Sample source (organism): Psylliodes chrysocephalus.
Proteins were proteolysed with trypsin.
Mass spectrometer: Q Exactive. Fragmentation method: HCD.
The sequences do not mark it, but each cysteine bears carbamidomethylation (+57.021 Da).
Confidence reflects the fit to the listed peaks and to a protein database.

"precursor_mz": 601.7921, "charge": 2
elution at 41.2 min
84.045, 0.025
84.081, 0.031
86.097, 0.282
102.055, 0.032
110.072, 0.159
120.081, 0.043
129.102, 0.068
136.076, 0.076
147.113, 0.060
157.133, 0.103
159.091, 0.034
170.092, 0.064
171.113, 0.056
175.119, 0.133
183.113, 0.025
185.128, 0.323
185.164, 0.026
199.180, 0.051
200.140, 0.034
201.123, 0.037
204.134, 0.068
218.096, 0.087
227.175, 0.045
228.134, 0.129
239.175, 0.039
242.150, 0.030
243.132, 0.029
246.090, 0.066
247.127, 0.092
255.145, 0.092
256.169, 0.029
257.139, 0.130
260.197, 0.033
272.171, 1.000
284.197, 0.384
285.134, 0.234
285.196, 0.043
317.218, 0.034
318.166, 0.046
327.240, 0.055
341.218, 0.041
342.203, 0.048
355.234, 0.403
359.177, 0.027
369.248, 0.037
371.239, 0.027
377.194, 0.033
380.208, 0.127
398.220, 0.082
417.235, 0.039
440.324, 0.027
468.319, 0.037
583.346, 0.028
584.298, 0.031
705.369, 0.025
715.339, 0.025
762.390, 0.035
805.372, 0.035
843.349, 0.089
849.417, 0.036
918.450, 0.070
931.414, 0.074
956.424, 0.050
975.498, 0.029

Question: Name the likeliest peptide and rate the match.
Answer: HFLWMTDPR (very high, 99%)

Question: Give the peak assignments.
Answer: y2 at 272.171; imm(L/I) at 86.097; b2 at 285.134; imm(H) at 110.072; y1 at 175.119; a2 at 257.139; b3-H2O at 380.208; y2-NH3 at 255.145; b3 at 398.220; b7 at 931.414; y7 at 918.450; imm(F) at 120.081; y6 at 805.372; imm(W) at 159.091; b4 at 584.298; b5 at 715.339